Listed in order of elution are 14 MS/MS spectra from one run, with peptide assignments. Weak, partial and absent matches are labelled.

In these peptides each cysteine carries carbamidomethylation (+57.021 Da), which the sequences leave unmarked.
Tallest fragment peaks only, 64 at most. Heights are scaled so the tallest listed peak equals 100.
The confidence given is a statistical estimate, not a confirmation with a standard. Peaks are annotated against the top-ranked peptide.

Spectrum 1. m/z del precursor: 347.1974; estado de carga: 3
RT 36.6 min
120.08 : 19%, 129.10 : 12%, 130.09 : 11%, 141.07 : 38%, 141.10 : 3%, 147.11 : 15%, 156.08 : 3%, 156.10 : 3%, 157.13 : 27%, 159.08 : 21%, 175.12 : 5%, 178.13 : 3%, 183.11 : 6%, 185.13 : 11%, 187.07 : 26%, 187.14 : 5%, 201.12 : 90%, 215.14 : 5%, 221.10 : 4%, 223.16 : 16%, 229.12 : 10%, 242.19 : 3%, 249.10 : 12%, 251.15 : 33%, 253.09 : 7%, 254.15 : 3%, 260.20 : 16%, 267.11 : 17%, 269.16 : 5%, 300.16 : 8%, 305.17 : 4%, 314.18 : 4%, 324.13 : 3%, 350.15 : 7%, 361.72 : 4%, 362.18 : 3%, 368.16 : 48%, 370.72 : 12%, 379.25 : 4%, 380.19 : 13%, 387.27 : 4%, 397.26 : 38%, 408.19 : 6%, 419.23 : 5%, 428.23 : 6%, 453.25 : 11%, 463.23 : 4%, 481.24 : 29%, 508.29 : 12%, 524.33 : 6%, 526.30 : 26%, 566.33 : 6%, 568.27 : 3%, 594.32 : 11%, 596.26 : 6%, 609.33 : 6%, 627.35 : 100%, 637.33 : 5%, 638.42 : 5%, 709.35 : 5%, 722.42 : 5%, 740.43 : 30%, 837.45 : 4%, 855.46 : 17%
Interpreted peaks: 147.11 y1 +K, 260.20 y2 +L, 397.26 y3 +H, 526.30 y4 +E, 627.35 y5 +T, 314.18 y5^2, 740.43 y6 +L, 370.72 y6^2, 855.46 y7 +D, 428.23 y7^2, 185.13 b2 +IA, 300.16 b3 +D, 129.10 y1-18, 130.09 y1-17, 242.19 y2-18, 379.25 y3-18, 508.29 y4-18, 609.33 y5-18, 305.17 y5-18^2, 722.42 y6-18, 361.72 y6-18^2, 837.45 y7-18, 419.23 y7-18^2, 157.13 a2, 159.08 internal AD-28, 187.07 internal AD, 187.14 internal LT-28, 201.12 internal DL-28, 215.14 internal LT, 223.16 internal HL-28, 229.12 internal DL, 249.10 internal EH-18, 251.15 internal HL, 267.11 internal EH, 350.15 internal TEH-18, 362.18 internal EHL-18, 368.16 internal TEH, 380.19 internal EHL, 481.24 internal LTEH
Hits:
1. IADLTEHLK [confident, 99%]

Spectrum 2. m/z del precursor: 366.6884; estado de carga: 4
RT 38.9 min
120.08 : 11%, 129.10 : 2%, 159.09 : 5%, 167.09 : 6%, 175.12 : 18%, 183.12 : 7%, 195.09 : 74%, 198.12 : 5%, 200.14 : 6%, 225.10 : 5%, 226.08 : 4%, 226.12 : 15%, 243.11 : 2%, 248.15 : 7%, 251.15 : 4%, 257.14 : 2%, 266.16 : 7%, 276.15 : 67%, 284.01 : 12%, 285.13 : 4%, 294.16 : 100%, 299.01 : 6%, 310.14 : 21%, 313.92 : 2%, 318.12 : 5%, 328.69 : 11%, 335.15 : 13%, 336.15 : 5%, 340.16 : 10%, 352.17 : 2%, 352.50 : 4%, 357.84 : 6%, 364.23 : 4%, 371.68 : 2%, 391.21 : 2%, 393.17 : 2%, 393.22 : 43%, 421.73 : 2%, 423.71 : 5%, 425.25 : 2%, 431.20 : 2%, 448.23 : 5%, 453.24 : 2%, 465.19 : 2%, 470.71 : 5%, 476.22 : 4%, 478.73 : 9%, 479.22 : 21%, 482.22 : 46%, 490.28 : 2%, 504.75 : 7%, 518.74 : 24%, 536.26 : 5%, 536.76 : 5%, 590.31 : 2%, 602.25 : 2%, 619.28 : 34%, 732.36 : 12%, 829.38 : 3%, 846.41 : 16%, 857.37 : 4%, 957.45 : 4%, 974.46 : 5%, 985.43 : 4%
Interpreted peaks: 175.12 y1 +R, 335.15 y2 +C, 482.22 y3 +F, 619.28 y4 +H, 310.14 y4^2, 846.41 y6 +NL, 423.71 y6^2, 974.46 y7 +Q, 536.26 y8^2 +P, 357.84 y8^3, 195.09 b2 +HG, 294.16 b3 +V, 393.22 b4 +V, 490.28 b5 +P, 318.12 y2-17, 465.19 y3-17, 602.25 y4-17, 829.38 y6-17, 479.22 y7-17^2, 276.15 b3-18, 167.09 a2, 266.16 a3, 732.36 prec^2, 198.12 internal PQ-28, 226.12 internal PQ, 243.11 internal QN, 251.15 internal LH, 257.14 internal HF-28, 285.13 internal HF, 340.16 internal PQN, 453.24 internal PQNL, 590.31 internal PQNLH, 120.08 immonium F, 336.15 y2 13C, 536.76 y8^2 13C
Hits:
1. HGVVPQNLHFCR [confident, 99%]

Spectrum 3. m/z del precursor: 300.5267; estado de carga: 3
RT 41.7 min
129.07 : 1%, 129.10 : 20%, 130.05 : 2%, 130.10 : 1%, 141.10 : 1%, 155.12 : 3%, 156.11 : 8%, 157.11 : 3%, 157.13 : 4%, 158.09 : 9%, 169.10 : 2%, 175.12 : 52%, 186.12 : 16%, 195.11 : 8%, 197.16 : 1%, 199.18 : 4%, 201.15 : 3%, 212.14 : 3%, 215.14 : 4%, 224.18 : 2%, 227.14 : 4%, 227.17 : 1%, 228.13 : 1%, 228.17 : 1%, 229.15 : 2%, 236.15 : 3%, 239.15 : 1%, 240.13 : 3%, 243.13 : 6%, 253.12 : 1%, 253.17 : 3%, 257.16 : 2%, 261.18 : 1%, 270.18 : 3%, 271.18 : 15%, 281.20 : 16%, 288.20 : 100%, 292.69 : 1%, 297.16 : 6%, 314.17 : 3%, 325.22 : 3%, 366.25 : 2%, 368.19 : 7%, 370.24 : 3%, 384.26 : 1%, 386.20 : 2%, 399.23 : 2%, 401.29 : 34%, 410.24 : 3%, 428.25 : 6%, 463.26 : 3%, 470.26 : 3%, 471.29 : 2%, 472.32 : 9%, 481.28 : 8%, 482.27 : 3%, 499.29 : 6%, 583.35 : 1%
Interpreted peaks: 175.12 y1 +R, 288.20 y2 +L, 401.29 y3 +L, 201.15 y3^2, 215.14 y5^3 +LE, 257.16 b2 +QK, 370.24 b3 +L, 499.29 b4 +E, 157.11 y1-18, 158.09 y1-17, 271.18 y2-17, 384.26 y3-17, 239.15 b2-18, 240.13 b2-17, 481.28 b4-18, 471.29 a4, 199.18 internal LL-28, 227.17 internal LL, 243.13 internal LE, 482.27 b4-18 13C
Hits:
1. QKLELLR [probable, 90%]
2. GKLEALLR [unlikely, 5%]

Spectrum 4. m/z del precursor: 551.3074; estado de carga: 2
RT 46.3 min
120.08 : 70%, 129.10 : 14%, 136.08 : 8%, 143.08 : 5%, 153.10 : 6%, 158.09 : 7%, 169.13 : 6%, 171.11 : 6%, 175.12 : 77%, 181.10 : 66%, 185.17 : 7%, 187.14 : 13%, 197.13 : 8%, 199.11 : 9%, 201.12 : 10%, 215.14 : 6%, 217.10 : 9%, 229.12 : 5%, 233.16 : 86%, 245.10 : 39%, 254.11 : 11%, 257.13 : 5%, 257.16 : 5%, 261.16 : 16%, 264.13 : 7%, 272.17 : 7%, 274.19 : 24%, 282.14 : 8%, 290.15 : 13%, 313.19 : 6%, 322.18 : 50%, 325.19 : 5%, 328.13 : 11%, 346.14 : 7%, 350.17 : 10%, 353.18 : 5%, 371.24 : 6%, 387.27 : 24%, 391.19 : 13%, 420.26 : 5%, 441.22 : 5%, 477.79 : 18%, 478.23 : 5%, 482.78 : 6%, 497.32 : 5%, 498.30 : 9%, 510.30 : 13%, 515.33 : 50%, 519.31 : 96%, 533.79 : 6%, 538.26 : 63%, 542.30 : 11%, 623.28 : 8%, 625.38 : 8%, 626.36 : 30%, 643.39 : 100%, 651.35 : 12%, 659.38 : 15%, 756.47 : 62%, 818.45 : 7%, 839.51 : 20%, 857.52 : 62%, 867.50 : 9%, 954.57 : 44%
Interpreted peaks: 175.12 y1 +R, 274.19 y2 +V, 387.27 y3 +L, 515.33 y4 +Q, 643.39 y5 +Q, 756.47 y6 +I, 857.52 y7 +T, 954.57 y8 +P, 477.79 y8^2, 245.10 b2 +M[Oxidation]P, 346.14 b3 +T, 158.09 y1-17, 257.16 y2-17, 497.32 y4-18, 498.30 y4-17, 626.36 y5-17, 839.51 y7-18, 420.26 y7-18^2, 181.10 b2-64, 282.14 b3-64, 328.13 b3-18, 441.22 b4-18, 651.35 b6-64, 217.10 a2, 519.31 prec-64^2, 542.30 prec-18^2, 171.11 internal PT-28, 187.14 internal TI-28, 197.13 internal TI-18, 199.11 internal PT, 215.14 internal TI, 257.13 internal QQ
Hits:
1. M[Oxidation]PTIQQLVR [confident, 99%]

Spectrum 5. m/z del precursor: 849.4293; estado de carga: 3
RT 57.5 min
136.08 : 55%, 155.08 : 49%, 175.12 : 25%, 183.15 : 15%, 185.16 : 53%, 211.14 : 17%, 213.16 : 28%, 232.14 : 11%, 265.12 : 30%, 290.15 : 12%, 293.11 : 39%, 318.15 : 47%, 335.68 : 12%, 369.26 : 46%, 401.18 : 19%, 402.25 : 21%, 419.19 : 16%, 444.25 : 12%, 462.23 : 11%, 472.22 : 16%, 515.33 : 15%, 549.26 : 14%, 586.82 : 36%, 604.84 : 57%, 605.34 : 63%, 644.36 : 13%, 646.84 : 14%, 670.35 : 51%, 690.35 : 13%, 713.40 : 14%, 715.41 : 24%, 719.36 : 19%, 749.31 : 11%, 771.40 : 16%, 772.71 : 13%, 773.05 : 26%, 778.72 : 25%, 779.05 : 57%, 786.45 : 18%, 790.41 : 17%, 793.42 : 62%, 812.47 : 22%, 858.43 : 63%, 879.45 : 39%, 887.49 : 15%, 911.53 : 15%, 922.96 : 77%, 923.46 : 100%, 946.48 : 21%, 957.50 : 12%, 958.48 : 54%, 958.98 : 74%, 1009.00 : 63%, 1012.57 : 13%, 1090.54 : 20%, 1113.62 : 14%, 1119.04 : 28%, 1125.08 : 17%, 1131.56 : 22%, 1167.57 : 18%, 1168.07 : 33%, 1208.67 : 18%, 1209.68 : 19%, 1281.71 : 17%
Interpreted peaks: 175.12 y1 +R, 586.82 y11^2, 793.42 y15^2, 879.45 y17^2 +GD, 922.96 y18^2 +S, 958.48 y19^2 +A, 1009.00 y20^2 +T, 1090.54 y21^2 +Y, 1119.04 y22^2 +G, 1167.57 y23^2 +P, 778.72 y23^3, 213.16 b2 +LV, 771.40 b8-18, 185.16 a2, 318.15 internal PGY, 419.19 internal PGYT, 136.08 immonium Y, 779.05 y23^3 13C, 923.46 y18^2 13C, 958.98 y19^2 13C, 1168.07 y23^2 13C
Hits:
1. LVPGYTASGDAQVDETAAEIGLGRR [probable, 90%]
Probable co-eluting peptide: LSTDPATTVVALEAGPR (2+, m/z 849.46): 713.40 y7, 812.47 y8, 911.53 y9, 1012.57 y10, 1113.62 y11, 1281.71 y13

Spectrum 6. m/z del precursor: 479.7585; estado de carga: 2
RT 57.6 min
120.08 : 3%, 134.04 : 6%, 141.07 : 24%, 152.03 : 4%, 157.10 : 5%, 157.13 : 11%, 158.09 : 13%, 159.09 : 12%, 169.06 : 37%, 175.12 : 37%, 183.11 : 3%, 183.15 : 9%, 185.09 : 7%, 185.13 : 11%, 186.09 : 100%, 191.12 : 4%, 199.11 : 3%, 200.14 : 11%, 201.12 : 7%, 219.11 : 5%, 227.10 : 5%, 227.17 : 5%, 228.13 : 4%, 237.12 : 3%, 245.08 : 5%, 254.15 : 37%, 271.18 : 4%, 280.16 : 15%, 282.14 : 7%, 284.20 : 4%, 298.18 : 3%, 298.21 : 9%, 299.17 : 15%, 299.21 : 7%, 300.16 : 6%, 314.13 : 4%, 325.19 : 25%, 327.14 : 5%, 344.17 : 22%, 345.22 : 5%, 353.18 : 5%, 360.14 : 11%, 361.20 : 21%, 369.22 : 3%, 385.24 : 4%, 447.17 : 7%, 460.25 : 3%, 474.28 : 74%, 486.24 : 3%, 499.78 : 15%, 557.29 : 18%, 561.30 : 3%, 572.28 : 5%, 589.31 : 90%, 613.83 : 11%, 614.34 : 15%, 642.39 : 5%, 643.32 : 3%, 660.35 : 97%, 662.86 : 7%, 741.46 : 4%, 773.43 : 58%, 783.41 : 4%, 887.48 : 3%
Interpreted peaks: 175.12 y1 +R, 361.20 y2 +W, 474.28 y3 +I, 589.31 y4 +D, 660.35 y5 +A, 773.43 y6 +L, 887.48 y7 +N, 186.09 b2 +AN, 299.17 b3 +L, 344.17 y2-17, 572.28 y4-17, 643.32 y5-17, 169.06 b2-17, 282.14 b3-17, 353.18 b4-17, 158.09 a2, 271.18 a3, 157.13 internal LA-28, 185.13 internal LA, 200.14 internal NL-28, 228.13 internal NL, 300.16 internal LAD, 486.24 internal ADIW, 159.09 immonium W
Hits:
1. ANLADIWR [confident, 99%]

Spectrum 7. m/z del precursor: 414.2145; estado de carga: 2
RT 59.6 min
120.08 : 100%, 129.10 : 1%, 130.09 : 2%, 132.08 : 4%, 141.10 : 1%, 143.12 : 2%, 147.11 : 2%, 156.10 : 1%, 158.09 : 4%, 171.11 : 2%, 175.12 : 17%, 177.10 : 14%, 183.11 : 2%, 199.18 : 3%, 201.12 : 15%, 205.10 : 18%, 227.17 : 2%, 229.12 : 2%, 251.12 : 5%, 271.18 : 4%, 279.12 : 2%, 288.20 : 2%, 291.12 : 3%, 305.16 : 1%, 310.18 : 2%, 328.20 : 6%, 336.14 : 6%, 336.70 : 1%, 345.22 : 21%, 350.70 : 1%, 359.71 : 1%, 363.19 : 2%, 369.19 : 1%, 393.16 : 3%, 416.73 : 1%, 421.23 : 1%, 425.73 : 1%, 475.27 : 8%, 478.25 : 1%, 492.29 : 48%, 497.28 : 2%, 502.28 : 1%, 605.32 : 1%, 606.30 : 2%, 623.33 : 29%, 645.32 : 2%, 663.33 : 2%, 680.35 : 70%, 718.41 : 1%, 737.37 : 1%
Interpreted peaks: 175.12 y1 +R, 288.20 y2 +I, 345.22 y3 +G, 492.29 y4 +F, 623.33 y5 +M, 680.35 y6 +G, 205.10 b2 +FG, 336.14 b3 +M, 158.09 y1-17, 271.18 y2-17, 328.20 y3-17, 475.27 y4-17, 606.30 y5-17, 663.33 y6-17, 177.10 a2, 143.12 internal GI-28, 171.11 internal GI, 251.12 internal MF-28, 279.12 internal MF, 393.16 internal GMFG, 120.08 immonium F
Hits:
1. FGMFGIR [confident, 99%]

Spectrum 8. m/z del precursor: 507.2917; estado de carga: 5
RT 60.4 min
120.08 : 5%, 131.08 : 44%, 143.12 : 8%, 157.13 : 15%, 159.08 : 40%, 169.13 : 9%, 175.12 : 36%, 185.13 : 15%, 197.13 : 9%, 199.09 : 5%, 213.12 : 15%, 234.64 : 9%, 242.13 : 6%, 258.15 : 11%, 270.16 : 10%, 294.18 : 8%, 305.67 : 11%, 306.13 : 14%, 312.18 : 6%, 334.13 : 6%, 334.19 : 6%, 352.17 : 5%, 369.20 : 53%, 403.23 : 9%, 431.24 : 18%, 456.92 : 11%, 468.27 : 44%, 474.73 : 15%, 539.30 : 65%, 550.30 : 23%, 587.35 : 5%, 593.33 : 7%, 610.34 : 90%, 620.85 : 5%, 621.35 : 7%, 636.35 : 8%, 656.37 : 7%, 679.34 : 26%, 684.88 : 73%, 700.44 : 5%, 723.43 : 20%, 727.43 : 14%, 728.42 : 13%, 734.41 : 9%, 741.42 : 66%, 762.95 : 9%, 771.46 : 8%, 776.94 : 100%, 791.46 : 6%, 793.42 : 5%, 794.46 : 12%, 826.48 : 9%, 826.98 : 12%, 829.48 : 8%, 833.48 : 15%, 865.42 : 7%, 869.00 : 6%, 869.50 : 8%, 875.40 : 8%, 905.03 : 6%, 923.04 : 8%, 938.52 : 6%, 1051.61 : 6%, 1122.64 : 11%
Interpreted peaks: 175.12 y1 +R, 312.18 y2 +H, 369.20 y3 +G, 468.27 y4 +V, 234.64 y4^2, 539.30 y5 +A, 270.16 y5^2, 610.34 y6 +A, 305.67 y6^2, 723.43 y7 +I, 794.46 y8 +A, 923.04 y19^2, 159.08 b2 +SA, 258.15 b3 +V, 352.17 y3-17, 131.08 a2, 157.13 internal IA-28, 169.13 internal VP-28, 185.13 internal IA, 197.13 internal VP, 294.18 internal VPP, 334.19 internal PVH, 403.23 internal FIAA, 431.24 internal PPVH, 120.08 immonium F
Hits:
1. SAVPPVHPAGRPFIAAGLAIAAVGHR [probable, 90%]

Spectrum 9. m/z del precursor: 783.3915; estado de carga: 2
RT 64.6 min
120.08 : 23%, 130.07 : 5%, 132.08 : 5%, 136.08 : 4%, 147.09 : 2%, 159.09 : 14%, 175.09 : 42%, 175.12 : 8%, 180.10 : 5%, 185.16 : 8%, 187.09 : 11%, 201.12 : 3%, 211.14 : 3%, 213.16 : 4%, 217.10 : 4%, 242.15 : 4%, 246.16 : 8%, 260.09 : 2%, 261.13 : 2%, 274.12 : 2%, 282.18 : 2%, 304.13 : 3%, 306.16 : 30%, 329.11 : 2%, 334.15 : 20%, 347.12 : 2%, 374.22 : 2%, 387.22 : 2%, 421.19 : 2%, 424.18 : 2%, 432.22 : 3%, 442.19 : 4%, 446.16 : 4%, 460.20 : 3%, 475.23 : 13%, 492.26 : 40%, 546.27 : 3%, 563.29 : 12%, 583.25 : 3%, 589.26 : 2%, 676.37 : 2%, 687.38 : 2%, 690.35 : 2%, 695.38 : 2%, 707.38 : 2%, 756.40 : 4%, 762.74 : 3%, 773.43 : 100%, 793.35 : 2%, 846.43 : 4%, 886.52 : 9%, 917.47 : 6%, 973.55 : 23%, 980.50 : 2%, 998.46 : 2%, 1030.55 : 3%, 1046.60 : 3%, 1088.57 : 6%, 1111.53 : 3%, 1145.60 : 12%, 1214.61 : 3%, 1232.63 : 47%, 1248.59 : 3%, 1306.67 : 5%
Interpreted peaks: 175.12 y1 +R, 492.26 y4 +PGY, 563.29 y5 +A, 676.37 y6 +L, 773.43 y7 +P, 387.22 y7^2, 886.52 y8 +L, 973.55 y9 +S, 1088.57 y10 +D, 1145.60 y11 +G, 1232.63 y12 +S, 334.15 b2 +FW, 421.19 b3 +S, 793.35 b7, 475.23 y4-17, 546.27 y5-17, 756.40 y7-17, 1214.61 y12-18, 460.20 b4-18, 306.16 a2, 201.12 internal SL, 211.14 internal LP, 260.09 internal SGD, 274.12 internal WS, 282.18 internal PLA, 347.12 internal SGDS, 446.16 internal WSGD, 120.08 immonium F, 136.08 immonium Y, 159.09 immonium W
Hits:
1. FWSGDSLPLAPGYR [confident, 99%]

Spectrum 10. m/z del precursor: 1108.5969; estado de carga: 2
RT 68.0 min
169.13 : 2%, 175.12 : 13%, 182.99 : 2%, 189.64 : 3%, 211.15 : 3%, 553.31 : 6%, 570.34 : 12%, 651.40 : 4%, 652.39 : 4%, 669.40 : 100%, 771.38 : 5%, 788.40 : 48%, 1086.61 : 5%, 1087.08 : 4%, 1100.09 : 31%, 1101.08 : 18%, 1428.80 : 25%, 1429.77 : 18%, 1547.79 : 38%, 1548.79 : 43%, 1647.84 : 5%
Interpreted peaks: 175.12 y1 +R, 570.34 y6, 669.40 y7 +V, 1428.80 y14, 788.40 b8, 1547.79 b15, 553.31 y6-17, 771.38 b8-17, 1100.09 prec-17^2, 1548.79 b15 13C
Hits:
1. RVAAAGFDTMLVTVDVPVAGAR [possible, 60%]
2. other [possible, 40%]

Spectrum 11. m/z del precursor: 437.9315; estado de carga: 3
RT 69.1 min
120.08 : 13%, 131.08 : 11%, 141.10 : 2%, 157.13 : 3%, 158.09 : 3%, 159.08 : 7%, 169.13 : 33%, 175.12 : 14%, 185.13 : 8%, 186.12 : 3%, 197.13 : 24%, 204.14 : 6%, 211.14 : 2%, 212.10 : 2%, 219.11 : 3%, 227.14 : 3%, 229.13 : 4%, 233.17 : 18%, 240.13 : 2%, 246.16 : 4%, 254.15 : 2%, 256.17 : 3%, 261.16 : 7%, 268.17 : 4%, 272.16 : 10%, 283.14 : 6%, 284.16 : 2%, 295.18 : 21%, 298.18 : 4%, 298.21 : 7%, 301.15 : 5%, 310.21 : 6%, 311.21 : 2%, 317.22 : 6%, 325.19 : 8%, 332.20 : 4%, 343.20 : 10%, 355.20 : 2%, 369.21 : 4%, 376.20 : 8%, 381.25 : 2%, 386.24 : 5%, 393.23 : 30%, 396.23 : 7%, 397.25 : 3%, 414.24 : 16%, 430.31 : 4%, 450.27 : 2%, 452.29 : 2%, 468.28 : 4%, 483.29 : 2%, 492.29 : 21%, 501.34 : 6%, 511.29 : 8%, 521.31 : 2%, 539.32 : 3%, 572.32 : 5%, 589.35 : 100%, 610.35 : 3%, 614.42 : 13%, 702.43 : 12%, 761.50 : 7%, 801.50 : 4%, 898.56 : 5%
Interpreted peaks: 175.12 y1 +R, 246.16 y2 +A, 393.23 y3 +F, 492.29 y4 +V, 589.35 y5 +P, 295.18 y5^2, 702.43 y6 +L, 801.50 y7 +V, 898.56 y8 +P, 159.08 b2 +SA, 272.16 b3 +L, 343.20 b4 +A, 414.24 b5 +A, 511.29 b6 +P, 610.35 b7 +V, 158.09 y1-17, 229.13 y2-17, 376.20 y3-17, 572.32 y5-17, 254.15 b3-18, 325.19 b4-18, 396.23 b5-18, 131.08 a2, 386.24 a5, 483.29 a6, 157.13 internal AL-28, 169.13 internal PV-28, 185.13 internal AL, 197.13 internal PV, 211.14 internal LP, 219.11 internal FA, 240.13 internal AAP, 256.17 internal ALA, 268.17 internal APV, 310.21 internal PVL, 381.25 internal APVL, 120.08 immonium F, 311.21 internal PVL 13C
Hits:
1. SALAAPVLPVFAR [confident, 99%]

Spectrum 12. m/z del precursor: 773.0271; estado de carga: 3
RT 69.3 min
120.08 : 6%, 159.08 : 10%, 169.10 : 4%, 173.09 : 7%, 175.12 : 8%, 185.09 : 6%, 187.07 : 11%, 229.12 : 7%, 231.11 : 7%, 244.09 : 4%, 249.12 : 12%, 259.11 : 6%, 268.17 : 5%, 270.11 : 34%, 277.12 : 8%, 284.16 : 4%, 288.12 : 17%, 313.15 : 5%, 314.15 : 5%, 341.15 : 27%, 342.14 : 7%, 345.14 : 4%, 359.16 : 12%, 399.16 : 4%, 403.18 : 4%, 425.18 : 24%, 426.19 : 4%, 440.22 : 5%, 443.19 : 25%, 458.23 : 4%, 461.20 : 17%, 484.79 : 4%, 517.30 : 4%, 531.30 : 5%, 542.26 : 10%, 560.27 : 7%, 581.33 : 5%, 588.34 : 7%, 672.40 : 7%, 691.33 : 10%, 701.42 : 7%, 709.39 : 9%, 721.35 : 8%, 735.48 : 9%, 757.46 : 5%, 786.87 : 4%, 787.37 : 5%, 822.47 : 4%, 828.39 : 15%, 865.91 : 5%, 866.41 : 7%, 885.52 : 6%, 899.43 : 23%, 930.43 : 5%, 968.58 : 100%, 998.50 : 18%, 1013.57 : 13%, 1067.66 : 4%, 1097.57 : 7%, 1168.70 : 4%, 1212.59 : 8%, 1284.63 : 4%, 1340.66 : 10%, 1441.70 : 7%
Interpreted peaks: 175.12 y1 +R, 531.30 y4 +AWV, 691.33 y5 +C, 828.39 y6 +H, 899.43 y7 +A, 998.50 y8 +V, 1097.57 y9 +V, 1212.59 y10 +D, 1340.66 y12 +GA, 1441.70 y13 +T, 721.35 y13^2, 786.87 y14^2 +M, 865.91 y16^2 +SA, 930.43 y17^2 +E, 187.07 b2 +DA, 288.12 b3 +T, 359.16 b4 +A, 458.23 b5 +V, 270.11 b3-18, 341.15 b4-18, 440.22 b5-18, 159.08 a2, 244.09 internal GAD, 345.14 internal TGAD, 342.14 b4-18 13C, 787.37 y14^2 13C, 866.41 y16^2 13C
Hits:
1. DATAVESAMTGADVVAHCAWVR [confident, 99%]

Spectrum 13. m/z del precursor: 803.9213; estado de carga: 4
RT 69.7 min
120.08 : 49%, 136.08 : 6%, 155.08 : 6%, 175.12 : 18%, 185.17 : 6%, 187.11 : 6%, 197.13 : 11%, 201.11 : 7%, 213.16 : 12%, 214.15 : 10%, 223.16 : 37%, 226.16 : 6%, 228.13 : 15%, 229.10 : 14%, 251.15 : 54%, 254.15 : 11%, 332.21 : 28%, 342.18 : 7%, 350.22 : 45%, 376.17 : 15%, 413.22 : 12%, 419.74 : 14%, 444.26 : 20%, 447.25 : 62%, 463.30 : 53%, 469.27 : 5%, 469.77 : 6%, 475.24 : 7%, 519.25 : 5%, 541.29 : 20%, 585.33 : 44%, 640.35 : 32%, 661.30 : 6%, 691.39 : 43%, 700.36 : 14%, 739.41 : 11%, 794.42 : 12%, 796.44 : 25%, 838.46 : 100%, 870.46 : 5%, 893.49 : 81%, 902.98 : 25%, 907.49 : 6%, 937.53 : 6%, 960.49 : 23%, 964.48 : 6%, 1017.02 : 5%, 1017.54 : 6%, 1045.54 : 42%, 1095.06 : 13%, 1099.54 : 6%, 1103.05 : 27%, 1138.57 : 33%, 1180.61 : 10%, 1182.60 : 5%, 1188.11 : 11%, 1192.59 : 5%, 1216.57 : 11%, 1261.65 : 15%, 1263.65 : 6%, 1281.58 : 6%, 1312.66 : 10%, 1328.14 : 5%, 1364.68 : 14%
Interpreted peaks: 175.12 y1 +R, 413.22 y3 +HT, 541.29 y4 +Q, 640.35 y5 +V, 739.41 y6 +V, 796.44 y7 +G, 893.49 y8 +P, 447.25 y8^2, 902.98 y16^2, 960.49 y17^2 +D, 1017.02 y18^2 +I, 1045.54 y19^2 +G, 1103.05 y20^2 +D, 1138.57 y21^2 +A, 1188.11 y22^2 +V, 1261.65 y23^2 +F, 251.15 b2 +HL, 350.22 b3 +V, 463.30 b4 +L, 691.39 b6 +PM, 838.46 b7 +F, 419.74 b7^2, 937.53 b8 +V, 469.27 b8^2, 1180.61 b11 +ADG, 1095.06 b20^2, 332.21 b3-18, 223.16 a2, 155.08 internal PG, 185.17 internal LV-28, 201.11 internal PM-28, 213.16 internal LV, 228.13 internal VQ, 229.10 internal PM, 254.15 internal PGV, 376.17 internal PMF, 475.24 internal PMFV, 661.30 internal PMFVAD, 120.08 immonium F, 469.77 b8^2 13C, 1017.54 y18^2 13C
Hits:
1. HLVLPMFVADGIDEPRPITSMPGVVQHTR [confident, 99%]

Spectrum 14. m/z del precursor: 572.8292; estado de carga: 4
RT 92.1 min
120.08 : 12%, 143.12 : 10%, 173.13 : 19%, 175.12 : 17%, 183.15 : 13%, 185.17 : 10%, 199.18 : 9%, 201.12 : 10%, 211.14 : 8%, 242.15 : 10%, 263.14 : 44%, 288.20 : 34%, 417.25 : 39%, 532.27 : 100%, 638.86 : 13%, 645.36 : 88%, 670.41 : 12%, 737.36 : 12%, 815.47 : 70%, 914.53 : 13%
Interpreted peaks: 175.12 y1 +R, 288.20 y2 +L, 417.25 y3 +E, 532.27 y4 +D, 645.36 y5 +I, 815.47 y7 +GL, 914.53 y8 +V, 737.36 b7, 173.13 internal SL-28, 183.15 internal PL-28, 201.12 internal SL, 211.14 internal PL
Hits:
1. NGSLHEVKPLSLVVGLIDELR [probable, 90%]

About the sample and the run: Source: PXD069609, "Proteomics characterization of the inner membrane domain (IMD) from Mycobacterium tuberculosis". In terms of species, the sample is from Mycobacterium tuberculosis TBR27. Membrane fractions pelleted, SDS-PAGE short run, in-gel trypsin digestion; nanoLC on C18 column, 150 min gradient, Q Exactive DDA, HCD. The digest was prepared with trypsin. Mass spectrometer used: Q Exactive.